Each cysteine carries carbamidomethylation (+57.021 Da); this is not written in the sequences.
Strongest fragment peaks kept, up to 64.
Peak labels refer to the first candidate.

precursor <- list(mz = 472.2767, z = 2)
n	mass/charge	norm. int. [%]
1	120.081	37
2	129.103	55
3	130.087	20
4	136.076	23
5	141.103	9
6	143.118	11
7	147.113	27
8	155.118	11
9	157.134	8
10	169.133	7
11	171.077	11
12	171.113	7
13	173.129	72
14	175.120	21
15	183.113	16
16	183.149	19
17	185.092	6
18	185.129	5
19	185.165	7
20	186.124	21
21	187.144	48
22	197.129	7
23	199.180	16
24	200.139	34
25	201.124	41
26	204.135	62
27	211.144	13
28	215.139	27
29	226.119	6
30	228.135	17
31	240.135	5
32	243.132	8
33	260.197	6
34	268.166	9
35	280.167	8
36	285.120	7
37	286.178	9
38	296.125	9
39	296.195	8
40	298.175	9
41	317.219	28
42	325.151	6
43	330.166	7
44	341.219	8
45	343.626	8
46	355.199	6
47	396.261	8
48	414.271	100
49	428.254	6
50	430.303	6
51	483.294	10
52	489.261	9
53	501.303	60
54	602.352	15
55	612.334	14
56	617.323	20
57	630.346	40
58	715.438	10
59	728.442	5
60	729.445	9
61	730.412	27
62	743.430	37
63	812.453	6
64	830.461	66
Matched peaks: 147.113 = y1 | 204.135 = y2 | 317.219 = y3 | 414.271 = y4 | 501.303 = y5 | 630.346 = y6 | 743.430 = y7 | 830.461 = y8 | 201.124 = b2 | 129.103 = y1-H2O | 130.087 = y1-NH3 | 186.124 = y2-H2O | 396.261 = y4-H2O | 483.294 = y5-H2O | 612.334 = y6-H2O | 812.453 = y8-H2O | 183.113 = b2-H2O | 296.195 = b3-H2O | 173.129 = a2 | 143.118 = internal LG-CO | 171.113 = internal LG | 183.149 = internal PL-CO | 185.092 = internal SP | 211.144 = internal PL | 215.139 = internal IE-CO | 243.132 = internal IE | 268.166 = internal PLG | 280.167 = internal SPL-H2O | 298.175 = internal SPL | 330.166 = internal SIE | 355.199 = internal SPLG
Possible peptides:
* ISIESPLGK - 99%
Modified residues: none
Calculated mass: 942.5386 Da
Error: +0.3 ppm
Matched intensity: 66%
Bond coverage: 8 of 8
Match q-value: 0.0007
Stretches of unproven order: none

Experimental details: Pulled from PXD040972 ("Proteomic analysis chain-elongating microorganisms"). Recorded for this sample: organism: Clostridium kluyveri-dominated enrichment culture; material: cell pellet; medium: mineral medium. The proteins were cleaved with trypsin. Instrument = Q Exactive; fragmentation = HCD.